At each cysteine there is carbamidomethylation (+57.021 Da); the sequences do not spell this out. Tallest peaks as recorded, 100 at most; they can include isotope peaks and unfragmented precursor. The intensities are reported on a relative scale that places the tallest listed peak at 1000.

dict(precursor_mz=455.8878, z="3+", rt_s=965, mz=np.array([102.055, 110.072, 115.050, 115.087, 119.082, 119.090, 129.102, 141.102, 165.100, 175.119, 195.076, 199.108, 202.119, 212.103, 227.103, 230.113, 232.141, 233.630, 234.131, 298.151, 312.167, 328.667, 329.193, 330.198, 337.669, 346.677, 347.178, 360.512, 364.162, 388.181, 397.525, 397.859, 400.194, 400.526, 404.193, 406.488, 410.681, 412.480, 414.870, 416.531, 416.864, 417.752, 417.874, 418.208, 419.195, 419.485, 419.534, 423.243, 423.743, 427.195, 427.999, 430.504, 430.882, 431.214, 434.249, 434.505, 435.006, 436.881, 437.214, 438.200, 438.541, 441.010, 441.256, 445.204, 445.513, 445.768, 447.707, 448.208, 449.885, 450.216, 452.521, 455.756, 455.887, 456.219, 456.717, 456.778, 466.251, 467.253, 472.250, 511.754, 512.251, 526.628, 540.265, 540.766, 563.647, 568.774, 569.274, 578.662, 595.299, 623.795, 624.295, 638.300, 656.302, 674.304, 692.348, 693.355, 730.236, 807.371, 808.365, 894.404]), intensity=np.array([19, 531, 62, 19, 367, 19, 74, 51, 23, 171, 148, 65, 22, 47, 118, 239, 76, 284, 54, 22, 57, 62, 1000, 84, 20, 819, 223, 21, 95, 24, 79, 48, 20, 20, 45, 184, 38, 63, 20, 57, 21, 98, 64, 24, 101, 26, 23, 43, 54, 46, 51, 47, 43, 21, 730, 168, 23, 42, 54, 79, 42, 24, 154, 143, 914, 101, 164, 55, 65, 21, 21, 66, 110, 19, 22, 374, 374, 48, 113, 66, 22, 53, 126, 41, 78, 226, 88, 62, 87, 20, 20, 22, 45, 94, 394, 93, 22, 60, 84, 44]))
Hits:
  TQK[GG]SDPEHPGR (0.99)
Mods: a diglycine remnant of ubiquitin on K3 | Backbone bonds with an ion: 9 of 10 | Protein: E3 ubiquitin-protein ligase MIB2 (Mib2, Q8R516) | Taxon: Mus musculus | Measured neutral mass: 1364.642 Da | Order taken from the database: T1-Q2
Peak labels:
175.119 y1
232.141 y2
329.193 y3
165.100 y3^2
466.251 y4
233.630 y4^2
595.299 y5
298.151 y5^2
692.348 y6
346.677 y6^2
807.371 y7
404.193 y7^2
894.404 y8
447.707 y8^2
568.774 y9^2
230.113 b2
472.250 b3
674.304 b5
312.167 y3-NH3
337.669 y6-H2O^2
623.795 y10-H2O^2
624.295 y10-NH3^2
212.103 b2-H2O
656.302 b5-H2O
202.119 a2
449.885 p-H2O^3
455.887 p^3
199.108 internal-PE-CO
227.103 internal-PE
364.162 internal-PEH
427.195 internal-K[GG]SD-H2O
445.204 internal-K[GG]SD
102.055 immonium E
110.072 immonium H
234.131 y4^2 iso1
330.198 y3 iso1
347.178 y6^2 iso1
448.208 y8^2 iso1
450.216 p-H2O^3 iso1
456.219 p^3 iso1
467.253 y4 iso1
569.274 y9^2 iso1
693.355 y6 iso1

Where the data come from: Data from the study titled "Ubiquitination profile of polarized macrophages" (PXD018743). Organism: Mus musculus. Urea lysis, DTT reduction, iodoacetamide alkylation, trypsin digestion, C18 desalting, K-ε-GG antibody enrichment (PTMScan); nanoLC on 30 cm C18 column, Q Exactive Plus data-dependent top 10, positive mode. Sample conditions: material: macrophages; treatment: vehicle (PBS); extract: K-ε-GG ubiquitin remnant peptide enrichment. The enzyme used for digestion was trypsin. The fragmentation method was HCD.